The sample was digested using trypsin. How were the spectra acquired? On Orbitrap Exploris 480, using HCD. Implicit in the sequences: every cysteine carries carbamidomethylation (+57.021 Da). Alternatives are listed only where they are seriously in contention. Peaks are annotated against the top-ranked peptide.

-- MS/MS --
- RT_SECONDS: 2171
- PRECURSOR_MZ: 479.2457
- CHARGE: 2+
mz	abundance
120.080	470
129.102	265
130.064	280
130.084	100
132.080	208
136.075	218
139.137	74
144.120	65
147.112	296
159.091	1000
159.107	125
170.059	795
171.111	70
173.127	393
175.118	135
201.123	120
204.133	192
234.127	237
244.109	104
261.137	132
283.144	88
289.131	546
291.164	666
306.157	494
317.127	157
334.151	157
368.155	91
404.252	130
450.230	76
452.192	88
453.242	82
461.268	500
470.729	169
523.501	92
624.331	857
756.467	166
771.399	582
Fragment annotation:
m/z 147.112: y1
m/z 204.133: y2
m/z 291.164: y3
m/z 404.252: y4
m/z 461.268: y5
m/z 624.331: y6
m/z 771.399: y7
m/z 334.151: b2
m/z 129.102: y1-H2O
m/z 130.084: y1-NH3
m/z 306.157: a2
m/z 470.729: prec-NH3++
m/z 171.111: internal GI
m/z 173.127: internal IS-CO
m/z 201.123: internal IS
m/z 120.080: imm(F)
m/z 136.075: imm(Y)
m/z 159.091: imm(W)
Leading candidate: WFYGISGK
Confidence in the match: confident
Mods: none
Matched intensity: 65%
Bonds covered: 7 of 7
Precursor neutral mass: 956.477 Da
Residues whose order the peaks leave open: none